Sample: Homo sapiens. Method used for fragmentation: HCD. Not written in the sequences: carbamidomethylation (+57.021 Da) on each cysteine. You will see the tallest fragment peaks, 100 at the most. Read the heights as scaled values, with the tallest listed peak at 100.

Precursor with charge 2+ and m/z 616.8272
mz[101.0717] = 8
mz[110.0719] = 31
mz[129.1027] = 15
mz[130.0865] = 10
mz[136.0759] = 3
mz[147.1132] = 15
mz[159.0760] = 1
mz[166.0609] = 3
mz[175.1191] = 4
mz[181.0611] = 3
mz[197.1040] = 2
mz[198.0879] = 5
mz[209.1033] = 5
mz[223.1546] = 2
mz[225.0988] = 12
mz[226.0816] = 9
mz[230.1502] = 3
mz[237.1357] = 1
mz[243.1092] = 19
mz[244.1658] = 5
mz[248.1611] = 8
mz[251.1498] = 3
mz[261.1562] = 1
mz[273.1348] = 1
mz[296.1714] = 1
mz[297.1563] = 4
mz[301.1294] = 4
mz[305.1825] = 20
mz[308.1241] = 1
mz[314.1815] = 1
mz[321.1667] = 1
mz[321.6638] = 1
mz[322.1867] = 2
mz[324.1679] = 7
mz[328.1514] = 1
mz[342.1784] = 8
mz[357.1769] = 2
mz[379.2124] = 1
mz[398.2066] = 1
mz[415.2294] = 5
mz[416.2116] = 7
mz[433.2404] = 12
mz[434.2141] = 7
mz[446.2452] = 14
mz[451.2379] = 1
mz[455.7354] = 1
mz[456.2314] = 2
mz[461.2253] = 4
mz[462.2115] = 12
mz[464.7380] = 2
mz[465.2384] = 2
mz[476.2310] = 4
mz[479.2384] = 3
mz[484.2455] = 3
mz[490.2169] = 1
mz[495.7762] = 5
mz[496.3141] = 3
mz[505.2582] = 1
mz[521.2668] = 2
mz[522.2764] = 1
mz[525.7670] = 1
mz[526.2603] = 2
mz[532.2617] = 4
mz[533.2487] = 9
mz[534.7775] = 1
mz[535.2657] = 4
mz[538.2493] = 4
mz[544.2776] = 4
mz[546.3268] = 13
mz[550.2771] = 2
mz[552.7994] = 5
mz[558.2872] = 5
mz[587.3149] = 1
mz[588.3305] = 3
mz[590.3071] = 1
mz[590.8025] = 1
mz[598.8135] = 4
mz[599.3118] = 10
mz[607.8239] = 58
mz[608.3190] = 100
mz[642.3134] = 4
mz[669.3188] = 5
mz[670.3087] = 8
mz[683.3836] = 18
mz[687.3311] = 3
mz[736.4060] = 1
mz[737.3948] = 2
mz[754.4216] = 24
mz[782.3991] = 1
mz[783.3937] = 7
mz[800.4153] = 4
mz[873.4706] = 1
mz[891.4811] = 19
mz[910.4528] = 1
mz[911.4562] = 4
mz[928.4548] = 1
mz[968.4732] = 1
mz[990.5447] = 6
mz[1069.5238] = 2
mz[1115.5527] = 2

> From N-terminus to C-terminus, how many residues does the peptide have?
Number of residues: 11.

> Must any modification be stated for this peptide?
Nope.

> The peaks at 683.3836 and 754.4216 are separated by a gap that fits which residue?
Delta = 71.0380; match: alanine (A) (residue mass 71.0371).

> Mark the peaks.
a1 = 101.0717, imm H = 110.0719, y1-H2O = 129.1027, y1-NH3 = 130.0865, y1 = 147.1132, internal GT = 159.0760, internal HA = 209.1033, internal HL-CO = 223.1546, b2-H2O = 225.0988, b2-NH3 = 226.0816, y2-H2O = 230.1502, internal VH = 237.1357, b2 = 243.1092, y2 = 248.1611, internal HL = 251.1498, y3 = 305.1825, a3 = 314.1815, internal AHL = 322.1867, b3-H2O = 324.1679, b3 = 342.1784, internal HLQ = 379.2124, y4-H2O = 415.2294, y4-NH3 = 416.2116, y4 = 433.2404, y8 2+ = 446.2452, b8-H2O 2+ = 455.7354, b8-NH3 2+ = 456.2314, b4-H2O = 461.2253, b4-NH3 = 462.2115, b8 2+ = 464.7380, b8 2+ isotope = 465.2384, b4 = 479.2384, b9-H2O 2+ = 484.2455, y9 2+ = 495.7762, a5 = 522.2764, b5-H2O = 532.2617, b5-NH3 = 533.2487, b10-H2O 2+ = 534.7775, b10-NH3 2+ = 535.2657, y5 = 546.3268, b5 = 550.2771, y10 2+ = 552.7994, prec-H2O 2+ = 607.8239, prec-NH3 2+ = 608.3190, b6-H2O = 669.3188, b6-NH3 = 670.3087, y6 = 683.3836, b6 = 687.3311, y7-H2O = 736.4060, y7-NH3 = 737.3948, y7 = 754.4216, b7-H2O = 782.3991, b7-NH3 = 783.3937, b7 = 800.4153, y8-H2O = 873.4706, y8 = 891.4811, b8-NH3 = 911.4562, b9-NH3 = 968.4732, y9 = 990.5447, b10-NH3 = 1069.5238

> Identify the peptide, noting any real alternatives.
QNVHAHLQGTK
Assignment confidence: 0.99
Runners-up: -